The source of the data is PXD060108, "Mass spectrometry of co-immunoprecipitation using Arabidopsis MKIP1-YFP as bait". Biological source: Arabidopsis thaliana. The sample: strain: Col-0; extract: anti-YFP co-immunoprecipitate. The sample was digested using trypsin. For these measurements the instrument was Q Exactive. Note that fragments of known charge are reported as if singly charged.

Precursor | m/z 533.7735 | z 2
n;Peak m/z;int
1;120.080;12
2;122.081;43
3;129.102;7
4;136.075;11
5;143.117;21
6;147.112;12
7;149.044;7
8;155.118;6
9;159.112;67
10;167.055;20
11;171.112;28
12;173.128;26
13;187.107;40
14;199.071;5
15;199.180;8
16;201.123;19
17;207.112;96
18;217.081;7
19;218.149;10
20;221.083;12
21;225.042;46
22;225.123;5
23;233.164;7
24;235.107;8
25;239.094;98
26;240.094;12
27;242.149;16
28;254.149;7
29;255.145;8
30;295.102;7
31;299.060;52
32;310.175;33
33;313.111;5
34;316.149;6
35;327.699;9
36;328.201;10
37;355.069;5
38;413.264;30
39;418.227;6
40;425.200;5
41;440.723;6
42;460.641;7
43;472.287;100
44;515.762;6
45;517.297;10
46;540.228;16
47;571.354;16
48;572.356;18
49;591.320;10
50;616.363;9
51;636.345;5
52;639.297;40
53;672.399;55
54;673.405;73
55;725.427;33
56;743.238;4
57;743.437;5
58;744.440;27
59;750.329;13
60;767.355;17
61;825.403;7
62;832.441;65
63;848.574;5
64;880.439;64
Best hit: SVLQVDDYK, 99%
Molecular formula: C47H75N11O17; Theoretical neutral mass: 1065.5342 Da; Precursor mass error: -1.7 ppm; Intensity explained: 23%; Cleavages seen: 7 of 8; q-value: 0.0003; Stretches of unproven order: S1-V2
Annotated peaks: 147.112: y1 | 310.175: y2 | 425.200: y3 | 540.228: y4 | 639.297: y5 | 767.355: y6 | 880.439: y7 | 440.723: y7^2+ | 187.107: b2 | 129.102: y1-18 | 750.329: y6-17 | 159.112: a2 | 136.075: immonium Y